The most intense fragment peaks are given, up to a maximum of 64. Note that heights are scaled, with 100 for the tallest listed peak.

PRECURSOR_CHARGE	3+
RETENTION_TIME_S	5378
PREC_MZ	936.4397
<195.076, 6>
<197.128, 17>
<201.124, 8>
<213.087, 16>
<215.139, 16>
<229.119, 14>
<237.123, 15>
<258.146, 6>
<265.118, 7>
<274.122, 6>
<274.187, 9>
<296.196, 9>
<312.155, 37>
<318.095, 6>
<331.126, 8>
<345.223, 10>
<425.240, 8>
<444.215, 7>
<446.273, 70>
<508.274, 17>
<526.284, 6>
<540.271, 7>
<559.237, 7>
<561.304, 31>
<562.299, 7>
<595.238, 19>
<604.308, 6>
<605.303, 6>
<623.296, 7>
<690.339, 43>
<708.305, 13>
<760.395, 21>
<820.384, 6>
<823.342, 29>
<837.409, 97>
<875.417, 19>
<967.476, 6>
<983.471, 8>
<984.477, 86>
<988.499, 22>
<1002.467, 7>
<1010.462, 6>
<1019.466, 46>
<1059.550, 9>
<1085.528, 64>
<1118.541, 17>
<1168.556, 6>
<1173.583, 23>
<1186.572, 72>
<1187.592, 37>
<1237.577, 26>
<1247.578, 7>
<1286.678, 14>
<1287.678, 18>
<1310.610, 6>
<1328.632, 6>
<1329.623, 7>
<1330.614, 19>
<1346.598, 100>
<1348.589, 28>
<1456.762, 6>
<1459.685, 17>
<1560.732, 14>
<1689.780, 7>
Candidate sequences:
1. YTTNDIDPVVETLC(cam)TTFFEDTAVR, 99%
Mods: carbamidomethylation on C14
Chemical formula: C123H187N29O44S
Calculated mass: 2806.3007 Da
Error: -1.2 ppm
Share of listed intensity explained: 72%
Bonds covered: 17 of 23
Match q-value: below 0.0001
Protein's organism: Dreissena polymorpha
Measured neutral mass: 2806.297 Da
Residues whose order the peaks leave open: Y1-T2, T3-D5, I6-D7, P8-V9, V23-R24
Peak assignments:
m/z 197.128: internal PV
m/z 201.124: internal DI-CO
m/z 213.087: internal DP
m/z 215.139: internal TL
m/z 229.119: internal DI
m/z 237.123: a2+
m/z 265.118: b2+
m/z 274.122: internal LC(cam)
m/z 274.187: y2+
m/z 296.196: internal PVV
m/z 312.155: internal DPV
m/z 331.126: internal TND
m/z 345.223: y3+
m/z 425.240: internal IDPV
m/z 446.273: y4+
m/z 526.284: internal PVVET
m/z 561.304: y5+
m/z 595.238: b5+
m/z 690.339: y6+
m/z 820.384: y7-NH3+
m/z 823.342: b7+
m/z 837.409: y7+
m/z 984.477: y8+
m/z 1019.466: b9+
m/z 1085.528: y9+
m/z 1118.541: b10+
m/z 1168.556: y10-H2O+
m/z 1186.572: y10+
m/z 1247.578: b11+
m/z 1330.614: b12-H2O+
m/z 1346.598: y11+
m/z 1459.685: y12+
m/z 1560.732: y13+
m/z 1689.780: y14+

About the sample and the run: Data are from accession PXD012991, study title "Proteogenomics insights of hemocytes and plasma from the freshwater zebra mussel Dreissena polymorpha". Sample source (organism): Dreissena polymorpha. Peptides were produced with trypsin as the protease. The mass spectrometer used for acquisition was Q Exactive.